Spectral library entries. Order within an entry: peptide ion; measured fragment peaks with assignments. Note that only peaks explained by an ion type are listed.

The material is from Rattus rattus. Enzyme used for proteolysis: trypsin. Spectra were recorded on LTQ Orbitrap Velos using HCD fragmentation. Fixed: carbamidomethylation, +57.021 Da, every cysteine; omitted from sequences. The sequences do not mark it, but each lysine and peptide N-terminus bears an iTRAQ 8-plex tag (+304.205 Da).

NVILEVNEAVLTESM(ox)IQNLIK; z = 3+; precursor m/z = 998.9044
102.055|11 [imm(E)]
197.128|8 [internal LT-H2O]
200.139|3 [internal NL-CO]
201.087|3 [internal EA]
213.086|3 [internal TE-H2O]
214.118|14 [internal VN]
215.139|7 [internal LT]
216.097|4 [internal NE-CO]
226.082|18 [internal NE-H2O]
228.135|4 [internal NL]
231.098|6 [internal TE]
235.075|12 [internal SM(ox)]
242.150|4 [internal IQ]
243.109|8 [internal QN]
243.134|14 [internal LE]
244.093|32 [internal NE]
297.119|6 [internal NEA-H2O]
300.119|9 [internal TES-H2O]
305.209|8 [intact tag]
315.130|12 [internal NEA]
318.126|3 [internal TES]
325.151|5 [internal EVN-H2O]
343.161|16 [internal EVN]
348.160|4 [internal SM(ox)I]
356.191|12 [internal IQN]
414.201|4 [internal VNEA]
419.252|60 [b1]
451.315|68 [y1]
456.242|3 [internal LEVN]
469.278|4 [internal IQNL]
472.204|5 [internal EVNE]
490.326|27 [a2]
518.321|91 [b2]
564.399|29 [y2]
603.411|9 [a3]
631.405|99 [b3]
677.486|9 [y3]
716.501|3 [a4]
744.489|58 [b4]
791.527|8 [y4]
845.540|6 [a5]
873.531|100 [b5]
902.559|5 [y5-NH3]
919.581|4 [y5]
972.601|39 [b6]
1086.641|12 [b7]
1215.684|7 [b8]
1286.727|8 [b9]
Reliability: secure